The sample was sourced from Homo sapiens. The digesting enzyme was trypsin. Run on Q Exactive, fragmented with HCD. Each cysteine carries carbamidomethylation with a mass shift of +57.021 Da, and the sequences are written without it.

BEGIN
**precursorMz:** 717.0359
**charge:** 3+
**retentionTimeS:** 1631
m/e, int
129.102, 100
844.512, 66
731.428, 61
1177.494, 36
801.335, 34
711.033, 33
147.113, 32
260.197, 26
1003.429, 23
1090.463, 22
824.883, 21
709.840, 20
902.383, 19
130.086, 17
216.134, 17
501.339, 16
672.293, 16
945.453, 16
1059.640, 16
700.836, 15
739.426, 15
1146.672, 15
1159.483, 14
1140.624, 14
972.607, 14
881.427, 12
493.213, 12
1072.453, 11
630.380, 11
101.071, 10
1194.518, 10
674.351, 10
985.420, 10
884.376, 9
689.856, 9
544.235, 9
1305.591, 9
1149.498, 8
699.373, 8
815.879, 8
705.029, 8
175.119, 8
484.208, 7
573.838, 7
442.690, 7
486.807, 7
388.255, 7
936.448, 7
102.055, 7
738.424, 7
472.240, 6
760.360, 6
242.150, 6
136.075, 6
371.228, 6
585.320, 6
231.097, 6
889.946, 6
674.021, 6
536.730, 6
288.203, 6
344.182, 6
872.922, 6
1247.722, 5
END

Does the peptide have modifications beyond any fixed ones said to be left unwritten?
No modifications to list.

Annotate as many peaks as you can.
{"y(1)+ +K": 147.11, "y(2)+ +L": 260.20, "y(3)+ +Q": 388.26, "y(4)+ +L": 501.34, "y(5)+ +E": 630.38, "y(6)+ +T": 731.43, "y(7)+ +I": 844.51, "y(8)+ +K": 972.61, "y(8)++": 486.81, "y(9)+ +S": 1059.64, "y(10)+ +S": 1146.67, "y(10)++": 573.84, "y(11)+ +T": 1247.72, "y(17)+++": 674.02, "b(4)+": 544.24, "b(5)+ +Q": 672.29, "b(6)+ +E": 801.34, "b(7)+ +T": 902.38, "b(8)+ +T": 1003.43, "b(9)+ +S": 1090.46, "b(10)+ +S": 1177.49, "b(11)+ +K": 1305.59, "b(12)++ +I": 709.84, "b(13)++ +T": 760.36, "b(14)++ +E": 824.88, "b(15)++ +L": 881.43, "b(16)++ +Q": 945.45, "y(1)-H2O+": 129.10, "y(1)-NH3+": 130.09, "y(3)-NH3+": 371.23, "b(7)-H2O+": 884.38, "b(7)-H2O++": 442.69, "b(8)-H2O+": 985.42, "b(8)-H2O++": 493.21, "b(9)-H2O+": 1072.45, "b(9)-H2O++": 536.73, "b(10)-H2O+": 1159.48, "b(12)-H2O++": 700.84, "b(14)-H2O++": 815.88, "b(15)-NH3++": 872.92, "b(16)-H2O++": 936.45, "a(1)+": 102.06, "a(10)+": 1149.50, "precursor-H2O+++": 711.03, "int. SK": 216.13, "int. ET": 231.10, "int. LQ": 242.15, "int. ITE": 344.18, "int. TELQ": 472.24, "imm. Q": 101.07, "y(17)+++ isotope": 674.35}

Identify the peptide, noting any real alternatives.
EREEQETTSSKITELQLK
ID confidence: near certain